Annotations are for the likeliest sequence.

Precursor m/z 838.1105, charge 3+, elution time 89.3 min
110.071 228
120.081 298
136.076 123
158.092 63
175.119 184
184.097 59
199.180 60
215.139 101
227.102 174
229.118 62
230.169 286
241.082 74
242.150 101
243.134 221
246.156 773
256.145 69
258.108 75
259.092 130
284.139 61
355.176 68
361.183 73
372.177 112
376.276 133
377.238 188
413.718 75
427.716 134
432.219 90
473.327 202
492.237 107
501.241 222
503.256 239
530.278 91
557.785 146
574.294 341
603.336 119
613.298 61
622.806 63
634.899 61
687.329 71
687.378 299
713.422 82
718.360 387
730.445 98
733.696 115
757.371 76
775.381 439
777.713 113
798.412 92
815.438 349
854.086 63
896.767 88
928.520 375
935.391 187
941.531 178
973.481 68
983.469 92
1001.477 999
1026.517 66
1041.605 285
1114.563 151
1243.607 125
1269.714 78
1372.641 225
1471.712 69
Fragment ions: 175.119 is y(1) +R, 246.156 is y(2) +A, 361.183 is y(3) +D, 432.219 is y(4) +A, 503.256 is y(5) +A, 574.294 is y(6) +A, 687.378 is y(7) +L, 815.438 is y(8) +Q, 928.520 is y(9) +I, 1041.605 is y(10) +L, 1269.714 is y(12) +EV, 377.238 is b(1) +(tmt)-F, 603.336 is b(3) +PE, 718.360 is b(4) +D, 775.381 is b(5) +G, 1001.477 is b(7) +PE, 1114.563 is b(8) +L, 1243.607 is b(9) +E, 1372.641 is b(10) +E, 1471.712 is b(11) +V, 158.092 is y(1)-17, 798.412 is y(8)-17, 757.371 is b(5)-18, 983.469 is b(7)-18, 973.481 is a(7), 215.139 is int. EL-28, 227.102 is int. PE, 229.118 is int. EV, 241.082 is int. EE-18, 242.150 is int. IQ, 243.134 is int. EL, 258.108 is int. AAD, 259.092 is int. EE, 372.177 is int. ELE, 120.081 is imm. F, 230.169 is cleaved tag
Top candidate: (tmt)-FPEDGPELEEVLIQLAAADAR [firm]
Modified residues: a TMT 6/10/11-plex tag on the N-terminus; Calculated monoisotopic mass: 2511.3060 Da; Error: +1.5 ppm; Bond coverage: 18 of 20; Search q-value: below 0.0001; Observed mass: 2511.310 Da; Order not fixed by the main ion series: P2-E3, P6-E7

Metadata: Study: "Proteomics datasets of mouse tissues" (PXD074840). The sample was sourced from Mus musculus. For digestion, trypsin was used. Fragmentation by HCD; spectra measured on Orbitrap Exploris 240.